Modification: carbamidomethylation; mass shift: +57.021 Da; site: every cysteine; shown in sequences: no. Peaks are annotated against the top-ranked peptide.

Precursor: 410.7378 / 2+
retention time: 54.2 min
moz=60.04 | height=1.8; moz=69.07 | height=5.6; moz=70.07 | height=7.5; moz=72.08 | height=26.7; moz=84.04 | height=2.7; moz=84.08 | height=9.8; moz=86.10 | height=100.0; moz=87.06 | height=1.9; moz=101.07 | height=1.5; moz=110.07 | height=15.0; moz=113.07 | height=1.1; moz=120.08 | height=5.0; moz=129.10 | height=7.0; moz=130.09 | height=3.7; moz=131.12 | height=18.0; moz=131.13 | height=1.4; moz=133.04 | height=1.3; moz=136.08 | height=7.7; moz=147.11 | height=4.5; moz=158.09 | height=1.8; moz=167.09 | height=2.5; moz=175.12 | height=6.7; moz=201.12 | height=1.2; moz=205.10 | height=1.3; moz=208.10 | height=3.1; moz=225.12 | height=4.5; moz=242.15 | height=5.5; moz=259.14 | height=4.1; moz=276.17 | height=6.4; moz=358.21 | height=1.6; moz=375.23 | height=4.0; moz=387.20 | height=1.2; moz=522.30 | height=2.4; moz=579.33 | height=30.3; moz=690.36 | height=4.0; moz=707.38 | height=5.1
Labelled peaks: 175.12 [y1], 276.17 [y2], 375.23 [y3], 522.30 [y4], 579.33 [y5], 707.38 [y6], 242.15 [b2], 158.09 [y1-NH3], 259.14 [y2-NH3], 358.21 [y3-NH3], 690.36 [y6-NH3], 225.12 [b2-NH3], 201.12 [int VT], 205.10 [int GF], 72.08 [Imm-V], 84.04 [Imm-Q-NH3], 86.10 [Imm-L/I], 101.07 [Imm-Q], 120.08 [Imm-F]
Likeliest peptide: IQGFVTR (very high, 99%)
Modified residues: none
Explained intensity: 70%
Protein: Uncharacterized RNA pseudouridine synthase HP_1459 (HP_1459, P55986)
Residues whose order the peaks leave open: none

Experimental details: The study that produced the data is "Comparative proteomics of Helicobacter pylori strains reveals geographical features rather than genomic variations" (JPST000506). Sample conditions: organism: Helicobacter pylori. Proteins were subjected to digestion with trypsin.